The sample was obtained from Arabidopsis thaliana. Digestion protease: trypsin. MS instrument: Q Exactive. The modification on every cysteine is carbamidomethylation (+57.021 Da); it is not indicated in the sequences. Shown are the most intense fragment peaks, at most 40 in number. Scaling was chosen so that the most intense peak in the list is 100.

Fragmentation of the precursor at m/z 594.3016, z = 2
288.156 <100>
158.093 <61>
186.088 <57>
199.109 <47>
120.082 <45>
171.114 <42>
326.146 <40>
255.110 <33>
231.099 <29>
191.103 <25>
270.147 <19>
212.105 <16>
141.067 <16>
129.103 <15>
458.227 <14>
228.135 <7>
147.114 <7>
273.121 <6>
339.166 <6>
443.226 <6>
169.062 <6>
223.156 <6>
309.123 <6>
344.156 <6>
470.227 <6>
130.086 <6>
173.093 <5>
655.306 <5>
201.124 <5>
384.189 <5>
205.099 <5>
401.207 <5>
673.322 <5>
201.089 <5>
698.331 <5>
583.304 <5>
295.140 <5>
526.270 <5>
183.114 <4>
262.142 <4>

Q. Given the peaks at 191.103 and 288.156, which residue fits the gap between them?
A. Delta = 97.053; match: proline (P) (residue mass 97.053).

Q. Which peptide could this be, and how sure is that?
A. NASAVTELNPTA
Posterior probability: 99%

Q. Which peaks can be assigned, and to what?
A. 158.093 [a2]; 169.062 [b2-NH3]; 171.114 [internal-AV]; 173.093 [y2-H2O]; 183.114 [internal-VT-H2O]; 186.088 [b2]; 191.103 [y2]; 199.109 [internal-PT]; 201.124 [internal-VT]; 212.105 [internal-NP]; 228.135 [internal-LN]; 231.099 [internal-TE]; 255.110 [b3-H2O]; 270.147 [y3-H2O]; 273.121 [b3]; 288.156 [y3]; 326.146 [b4-H2O]; 344.156 [b4]; 384.189 [y4-H2O]; 401.207 [internal-AVTE]; 443.226 [b5]; 458.227 [internal-TELN]; 655.306 [b7-H2O]; 673.322 [b7]

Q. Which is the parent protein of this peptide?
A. 1-aminocyclopropane-1-carboxylate oxidase 2 (ACO2, Q41931), residues 304 to 315.